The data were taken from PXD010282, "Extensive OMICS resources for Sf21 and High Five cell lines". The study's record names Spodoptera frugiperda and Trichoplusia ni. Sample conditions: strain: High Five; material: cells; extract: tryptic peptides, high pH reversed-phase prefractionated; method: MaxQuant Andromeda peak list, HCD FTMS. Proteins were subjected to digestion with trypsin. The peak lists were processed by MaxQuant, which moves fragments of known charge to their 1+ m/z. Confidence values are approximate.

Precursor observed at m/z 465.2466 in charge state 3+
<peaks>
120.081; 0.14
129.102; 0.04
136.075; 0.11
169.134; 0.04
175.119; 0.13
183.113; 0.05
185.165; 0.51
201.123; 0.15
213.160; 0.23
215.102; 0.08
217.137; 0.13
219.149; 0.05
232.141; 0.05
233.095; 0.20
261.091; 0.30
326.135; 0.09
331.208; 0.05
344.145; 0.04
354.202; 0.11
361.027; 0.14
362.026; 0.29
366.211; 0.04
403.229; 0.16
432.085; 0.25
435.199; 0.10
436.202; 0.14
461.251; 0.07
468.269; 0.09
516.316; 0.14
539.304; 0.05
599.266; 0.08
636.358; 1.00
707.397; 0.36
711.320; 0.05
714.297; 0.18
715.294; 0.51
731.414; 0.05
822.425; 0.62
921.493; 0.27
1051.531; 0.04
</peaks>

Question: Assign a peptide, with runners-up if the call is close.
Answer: VLMEVDAPAHVGR
Assignment confidence: 99%
Competing matches: n/a

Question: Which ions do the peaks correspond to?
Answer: y6 636.36 | y8 822.43 | a2 185.17 | y7 707.40 | int(ME) 261.09 | y9 921.49 | b2 213.16 | int(ME-28) 233.10 | y1 175.12 | y7^2 354.20 | y4 468.27 | int(EVD-18) 326.14 | int(VD) 215.10 | y9^2 461.25 | y3 331.21 | y2 232.14 | y5 539.30 | int(EVD) 344.15

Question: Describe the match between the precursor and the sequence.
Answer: Expected m/z 465.2467; deviation -0.3 ppm.

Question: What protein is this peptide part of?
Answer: Beta-hexosaminidase (FDL, D3GGI7, Trichoplusia ni), residues 335 to 347.

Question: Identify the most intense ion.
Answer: Identity of m/z 636.358: y6 - the last 6 residues (PAHVGR), charge 1+.

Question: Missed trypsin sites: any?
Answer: None were missed.